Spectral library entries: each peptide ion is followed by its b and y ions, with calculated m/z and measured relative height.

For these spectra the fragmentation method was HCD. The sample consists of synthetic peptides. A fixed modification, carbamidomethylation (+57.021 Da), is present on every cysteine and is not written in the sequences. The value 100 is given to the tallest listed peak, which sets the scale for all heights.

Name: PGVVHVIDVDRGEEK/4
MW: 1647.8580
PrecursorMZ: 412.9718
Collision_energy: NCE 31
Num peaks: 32
147.1128 35 y_1
155.0815 17 b_2
245.6423 91 b_5++
254.1499 33 b_3
276.1554 27 y_2
295.1765 28 b_6++
309.6639 11 y_5++
353.2183 36 b_4
367.1774 5 y_6++
409.2320 20 b_8++
416.7116 46 y_7++
432.8896 43 y_11+++
458.5772 14 b_13+++
462.2195 4 y_4
465.9124 24 y_12+++
474.2251 62 y_8++
490.2773 90 b_5
498.9352 7 y_13+++
501.5914 12 b_14+++
517.9424 66 y_14+++
530.7671 100 y_9++
580.3013 61 y_10++
589.3456 12 b_6
618.3206 9 y_5
648.8307 44 y_11++
687.3622 4 b_13++
698.3650 14 y_12++
733.3475 13 y_6
817.4567 4 b_8
832.4159 18 y_7
947.4429 37 y_8
1060.5270 13 y_9

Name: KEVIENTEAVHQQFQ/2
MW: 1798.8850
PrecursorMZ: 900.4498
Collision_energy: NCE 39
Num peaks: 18
147.0764 100 y_1
258.1448 64 b_2
294.1448 55 y_2
357.2133 86 b_3
470.2973 31 b_4
550.2620 10 y_4
599.3399 14 b_5
625.8224 9 b_11++
687.3209 76 y_5
689.8517 8 b_12++
713.3828 7 b_6
814.4305 9 b_7
857.4265 14 y_7
943.4731 10 b_8
986.4690 10 y_8
1014.5102 20 b_9
1113.5786 23 b_10
1250.6376 9 b_11

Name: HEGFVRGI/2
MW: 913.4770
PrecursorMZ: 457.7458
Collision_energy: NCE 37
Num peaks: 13
132.1019 2 y_1
189.1234 2 y_2
267.1088 36 b_2
324.1302 1 b_3
345.2245 12 y_3
363.6877 2 b_6++
392.1985 2 b_7++
444.2929 5 y_4
471.1987 7 b_4
570.2671 2 b_5
591.3613 7 y_5
648.3828 100 y_6
777.4254 89 y_7

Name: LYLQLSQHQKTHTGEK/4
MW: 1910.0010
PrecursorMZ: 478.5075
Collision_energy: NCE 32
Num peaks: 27
147.1128 5 y_1
276.1554 1 y_2
277.1547 23 b_2
333.1768 7 y_3
336.6692 1 y_6++
390.2387 1 b_3
427.5496 3 y_11+++
434.2245 12 y_4
464.7460 3 y_8++
465.2443 5 y_12+++
507.9305 2 y_13+++
533.2755 18 y_9++
545.6251 11 y_14+++
545.9583 4 b_14+++
571.2834 7 y_5
597.3047 5 y_10++
599.9796 2 y_15+++
640.8207 49 y_11++
672.3311 10 y_6
697.3628 100 y_12++
761.3920 35 y_13++
800.4261 10 y_7
817.9341 10 y_14++
818.4337 7 b_14++
928.4847 7 y_8
1065.5436 7 y_9
1280.6342 2 y_11

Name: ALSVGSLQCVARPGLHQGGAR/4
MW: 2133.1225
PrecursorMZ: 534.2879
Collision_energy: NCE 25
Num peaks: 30
175.1190 1 y_1
185.1284 29 b_2
244.6324 1 y_5++
272.1605 11 b_3
313.1619 2 y_6++
360.1990 2 y_4
371.2289 1 b_4
406.8987 1 y_12+++
428.2504 1 b_5
446.7410 2 y_9++
460.2422 1 y_13+++
488.2576 5 y_5
502.9284 6 y_14+++
524.7916 3 y_10++
540.6231 8 y_15+++
560.3101 7 y_11++
569.6338 13 y_16+++
588.6409 100 y_17+++
609.8444 5 y_12++
621.6637 23 y_18+++
625.3165 1 y_6
650.6744 66 y_19+++
654.0109 1 b_20+++
688.3691 1 y_20+++
689.8597 11 y_13++
753.8890 8 y_14++
810.4310 3 y_15++
853.9470 2 y_16++
882.4578 18 y_17++
892.4748 2 y_9

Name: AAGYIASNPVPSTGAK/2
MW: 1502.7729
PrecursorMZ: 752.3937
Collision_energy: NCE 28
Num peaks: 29
143.0815 5 b_2
147.1128 2 y_1
200.1030 13 b_3
218.1499 1 y_2
275.1714 5 y_3
363.1663 48 b_4
376.2191 5 y_4
378.7162 2 y_8++
435.7376 1 y_9++
463.2511 3 y_5
476.2504 23 b_5
479.2536 1 y_10++
514.7722 1 y_11++
547.2875 9 b_6
560.3038 100 y_6
634.3195 3 b_7
652.8459 1 y_13++
659.3723 4 y_7
681.3566 1 y_14++
748.3624 5 b_8
756.4250 79 y_8
845.4152 1 b_9
870.4680 21 y_9
944.4836 3 b_10
957.5000 39 y_10
1028.5371 59 y_11
1141.6212 21 y_12
1304.6844 1 y_13
1361.7059 2 y_14

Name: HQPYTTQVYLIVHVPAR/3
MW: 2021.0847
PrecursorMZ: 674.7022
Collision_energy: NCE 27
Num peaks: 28
175.1190 10 y_1
266.1248 74 b_2
290.1717 8 y_5++
314.1479 5 b_5++
339.7059 5 y_6++
343.2088 21 y_3
396.2480 5 y_7++
442.2773 16 y_4
452.7900 3 y_8++
478.2352 13 b_8++
526.2408 4 b_4
534.3217 7 y_9++
559.7669 12 b_9++
579.3362 34 y_5
616.3090 12 b_10++
647.8851 3 y_11++
678.4045 33 y_6
698.4090 5 y_12++
748.9328 9 y_13++
790.9146 4 b_13++
791.4886 20 y_7
856.3948 11 b_7
878.9908 100 y_15++
955.4632 14 b_8
1067.6360 20 y_9
1118.5265 11 b_9
1166.7045 6 y_10
1231.6106 8 b_10

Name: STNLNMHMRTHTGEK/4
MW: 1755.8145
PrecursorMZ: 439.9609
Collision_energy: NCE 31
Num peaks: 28
147.1128 28 y_1
189.0870 27 b_2
276.1554 5 y_2
303.1299 2 b_3
333.1768 16 y_3
366.1821 4 y_9+++
399.6818 2 b_7++
409.8622 4 y_10+++
414.7198 8 y_7++
416.2140 4 b_4
434.2245 35 y_4
447.8765 6 y_11+++
480.2400 35 y_8++
485.5712 18 y_12+++
523.5855 11 y_13+++
548.7695 46 y_9++
571.2834 6 y_5
593.7764 16 b_10++
614.2897 36 y_10++
661.2974 2 b_6
662.3059 17 b_11++
671.3112 100 y_11++
712.8297 3 b_12++
727.8532 35 y_12++
784.8746 6 y_13++
828.4323 5 y_7
959.4727 7 y_8
1096.5316 3 y_9

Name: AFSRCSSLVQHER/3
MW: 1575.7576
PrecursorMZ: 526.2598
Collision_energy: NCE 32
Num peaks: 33
175.1190 15 y_1
219.1128 6 b_2
221.1139 10 y_3++
285.1432 5 y_4++
304.1616 12 y_2
334.6774 16 y_5++
355.1580 1 b_6++
391.2194 5 y_6++
398.6740 6 b_7++
434.7354 1 y_7++
441.2205 72 y_3
455.2160 3 b_8++
462.2459 2 b_4
478.2514 1 y_8++
504.7502 2 b_9++
558.2667 1 y_9++
568.7795 1 b_10++
569.2791 100 y_4
622.2766 2 b_5
636.3173 4 y_10++
637.3090 2 b_11++
668.3475 54 y_5
679.8333 50 y_11++
701.8303 2 b_12++
709.3086 5 b_6
753.3676 19 y_12++
781.4315 10 y_6
796.3406 44 b_7
868.4636 4 y_7
909.4247 62 b_8
955.4955 1 y_8
1008.4931 15 b_9
1136.5518 6 b_10

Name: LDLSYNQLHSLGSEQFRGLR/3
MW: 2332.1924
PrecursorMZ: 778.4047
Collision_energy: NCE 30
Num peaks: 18
175.1190 41 y_1
229.1183 85 b_2
342.2024 25 b_3
345.2245 9 y_3
388.7299 10 y_6++
429.2344 16 b_4
525.2780 19 y_9++
581.8200 12 y_10++
625.3360 45 y_11++
693.8655 100 y_12++
750.4075 71 y_13++
814.4368 28 y_14++
871.4583 68 y_15++
947.4833 9 b_8
952.9899 45 y_16++
996.5059 65 y_17++
1053.0480 30 y_18++
1110.5614 19 y_19++

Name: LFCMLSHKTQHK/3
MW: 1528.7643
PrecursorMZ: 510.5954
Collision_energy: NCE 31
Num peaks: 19
147.1128 10 y_1
261.1598 13 b_2
284.1717 7 y_2
389.7196 3 y_6++
412.2303 1 y_3
421.1904 4 b_3
433.2356 5 y_7++
489.7776 6 y_8++
513.2780 9 y_4
552.2309 1 b_4
555.2979 16 y_9++
635.3132 100 y_10++
641.3729 7 y_5
692.3367 2 b_11++
708.8474 60 y_11++
778.4318 5 y_6
865.4639 10 y_7
978.5479 4 y_8
1109.5884 3 y_9

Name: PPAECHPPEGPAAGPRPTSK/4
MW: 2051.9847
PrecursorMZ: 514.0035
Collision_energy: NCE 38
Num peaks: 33
147.1128 28 y_1
195.1128 6 b_2
234.1448 9 y_2
343.2032 3 y_6++
346.6447 2 b_6++
371.7140 4 y_7++
395.1711 2 b_7++
407.2325 9 y_8++
422.2263 7 y_13+++
432.2453 6 y_4
442.7511 2 y_9++
454.5772 19 y_14+++
491.2774 11 y_10++
500.2635 5 y_15+++
519.7881 17 y_11++
536.7295 2 b_10++
555.2231 3 b_5
584.3094 8 y_12++
620.3004 3 y_18+++
632.8359 37 y_13++
681.3622 100 y_14++
685.3992 14 y_6
692.2820 9 b_6
742.4206 33 y_7
749.8917 5 y_15++
789.3348 8 b_7
813.4577 27 y_8
884.4948 15 y_9
981.5476 7 y_10
1038.5691 13 y_11
1167.6117 6 y_12
1264.6644 6 y_13
1361.7172 4 y_14

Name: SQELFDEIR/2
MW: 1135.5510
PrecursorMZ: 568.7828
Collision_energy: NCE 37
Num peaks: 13
175.1190 34 y_1
216.0979 100 b_2
288.2030 59 y_2
345.1405 34 b_3
396.7162 1 y_6++
417.2456 49 y_3
458.2245 1 b_4
461.2375 1 y_7++
532.2725 31 y_4
679.3409 63 y_5
792.4250 48 y_6
921.4677 65 y_7
1049.5262 1 y_8

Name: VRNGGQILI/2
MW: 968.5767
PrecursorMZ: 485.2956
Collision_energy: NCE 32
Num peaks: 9
132.1019 17 y_1
245.1860 24 y_2
306.6642 11 b_6++
363.2063 4 b_7++
370.2197 2 b_3
484.2627 5 b_5
612.3212 97 b_6
725.4053 100 b_7
838.4894 21 b_8